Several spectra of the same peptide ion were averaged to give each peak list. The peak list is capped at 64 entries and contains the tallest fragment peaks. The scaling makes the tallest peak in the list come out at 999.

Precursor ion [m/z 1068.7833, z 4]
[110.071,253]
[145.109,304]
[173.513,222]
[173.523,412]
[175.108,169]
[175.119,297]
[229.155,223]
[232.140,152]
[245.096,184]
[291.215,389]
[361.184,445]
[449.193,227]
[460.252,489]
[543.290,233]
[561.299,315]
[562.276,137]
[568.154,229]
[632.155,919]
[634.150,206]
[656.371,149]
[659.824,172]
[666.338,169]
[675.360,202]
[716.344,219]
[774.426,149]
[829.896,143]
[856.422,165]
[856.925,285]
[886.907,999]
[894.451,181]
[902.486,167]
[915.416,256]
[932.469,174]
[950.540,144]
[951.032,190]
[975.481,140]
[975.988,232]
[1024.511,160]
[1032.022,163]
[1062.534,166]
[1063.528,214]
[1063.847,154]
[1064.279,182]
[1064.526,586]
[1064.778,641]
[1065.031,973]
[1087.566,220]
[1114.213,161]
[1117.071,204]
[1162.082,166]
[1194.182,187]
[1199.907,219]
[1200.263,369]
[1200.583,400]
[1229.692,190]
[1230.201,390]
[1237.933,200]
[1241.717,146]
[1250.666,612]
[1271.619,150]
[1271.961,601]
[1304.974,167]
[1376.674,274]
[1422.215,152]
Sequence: [iTRAQ4plex]-SEVTIEENRDNPEDGPLGLLSEC[Carbamidomethyl]VK[iTRAQ4plex]DNAQVLINC[Carbamidomethyl]R
Confidence: 99%
Modified residues: an iTRAQ 4-plex tag on the N-terminus, carbamidomethylation on C23, an iTRAQ 4-plex tag on K25 and carbamidomethylation on C34
Elemental formula: C172[13C]6H295N51[15N]2O64S2
Calculated mass: 4271.1042 Da
Bonds covered: 19 of 34
Annotated peaks: 145.109 = whole tag, 175.119 = y1, 232.140 = b1, 361.184 = b2, 449.193 = y3, 460.252 = b3, 543.290 = b4-H2O, 561.299 = b4, 562.276 = y4, 656.371 = b5-H2O, 675.360 = y5, 716.344 = b11^2, 774.426 = y6, 886.907 = b14^2, 902.486 = y7, 915.416 = b15^2, 932.469 = b7, 975.481 = y15^2, 975.988 = y15^2 iso1, 1032.022 = y16^2, 1062.534 = b26^3, 1064.279 = prec-H2O^4, 1064.526 = prec-NH3^4, 1064.778 = prec-NH3^4 iso1, 1065.031 = prec-NH3^4 iso2, 1087.566 = y9, 1114.213 = y28^3, 1117.071 = y18^2, 1162.082 = b20^2, 1199.907 = b30^3, 1200.263 = y30^3, 1200.583 = y30^3 iso1, 1237.933 = y31^3, 1250.666 = y21^2, 1271.619 = y32^3, 1271.961 = y32^3 iso1

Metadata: The sample analysed here came from Plasmodium falciparum. Peptides were fragmented with HCD.